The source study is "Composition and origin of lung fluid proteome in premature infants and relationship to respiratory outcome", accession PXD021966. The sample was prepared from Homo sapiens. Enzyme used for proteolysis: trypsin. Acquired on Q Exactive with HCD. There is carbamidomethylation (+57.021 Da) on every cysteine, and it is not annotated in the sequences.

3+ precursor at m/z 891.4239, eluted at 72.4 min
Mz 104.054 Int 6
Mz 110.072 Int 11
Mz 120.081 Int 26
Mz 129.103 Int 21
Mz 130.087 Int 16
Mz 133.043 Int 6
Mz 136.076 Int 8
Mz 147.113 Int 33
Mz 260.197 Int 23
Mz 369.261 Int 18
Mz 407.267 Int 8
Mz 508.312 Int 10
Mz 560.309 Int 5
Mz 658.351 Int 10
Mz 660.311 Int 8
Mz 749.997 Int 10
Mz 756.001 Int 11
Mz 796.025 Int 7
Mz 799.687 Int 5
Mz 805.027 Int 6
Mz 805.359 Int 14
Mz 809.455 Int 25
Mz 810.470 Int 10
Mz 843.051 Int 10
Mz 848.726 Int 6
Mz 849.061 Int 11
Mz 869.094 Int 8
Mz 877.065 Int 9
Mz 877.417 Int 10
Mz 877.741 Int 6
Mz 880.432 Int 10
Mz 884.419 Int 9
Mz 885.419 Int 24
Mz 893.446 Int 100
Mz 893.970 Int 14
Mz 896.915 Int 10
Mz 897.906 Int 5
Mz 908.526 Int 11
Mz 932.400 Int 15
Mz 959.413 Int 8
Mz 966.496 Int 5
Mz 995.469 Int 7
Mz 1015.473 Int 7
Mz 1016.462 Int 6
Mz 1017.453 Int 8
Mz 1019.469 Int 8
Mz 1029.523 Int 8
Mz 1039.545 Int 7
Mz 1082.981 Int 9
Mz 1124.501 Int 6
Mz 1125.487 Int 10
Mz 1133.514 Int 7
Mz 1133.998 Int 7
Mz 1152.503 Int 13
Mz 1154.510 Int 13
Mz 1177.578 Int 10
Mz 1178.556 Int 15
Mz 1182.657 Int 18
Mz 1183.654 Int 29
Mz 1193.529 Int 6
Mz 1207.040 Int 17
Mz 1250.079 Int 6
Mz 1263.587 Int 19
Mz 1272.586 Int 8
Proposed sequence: LVRPEVDVMCTAFHDNEETFLK plus a sodium ion in place of a proton (+21.982 Da), site not determined [highly likely, 90%]
Organism: Homo sapiens
Precursor neutral mass: 2671.250 Da
What each peak is: {"147.113": "y1", "260.197": "y2", "407.267": "y3", "508.312": "y4", "880.432": "y7", "1017.453": "y8", "1154.510": "y9", "932.400": "y15++", "1152.503": "y19++", "369.261": "b3", "809.455": "b7", "908.526": "b8", "1039.545": "b9", "896.915": "b15++", "1082.981": "b18++", "1133.514": "b19++", "1207.040": "b20++", "1263.587": "b21++", "129.103": "y1-H2O", "130.087": "y1-NH3", "1124.501": "b19-H2O++", "885.419": "p-H2O+++", "104.054": "imm M", "110.072": "imm H", "120.081": "imm F", "133.043": "imm C(cam)"}